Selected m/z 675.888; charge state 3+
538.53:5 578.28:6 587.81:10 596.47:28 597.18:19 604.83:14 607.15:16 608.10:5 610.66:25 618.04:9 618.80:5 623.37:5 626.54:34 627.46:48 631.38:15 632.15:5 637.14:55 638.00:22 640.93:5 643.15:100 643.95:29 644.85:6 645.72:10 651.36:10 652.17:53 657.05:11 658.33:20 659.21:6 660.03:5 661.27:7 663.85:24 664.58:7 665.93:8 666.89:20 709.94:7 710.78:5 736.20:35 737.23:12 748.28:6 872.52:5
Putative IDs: unassigned

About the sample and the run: Source species: Mus musculus. Sample details: material: hippocampus; time: 9 months of age; extract: TiO2-enriched phosphopeptides. Digestion protease: trypsin. The mass spectrometer used was LTQ Orbitrap Elite, with CID as the fragmentation method. Low-resolution MS/MS; allow 0.5 m/z on fragment masses.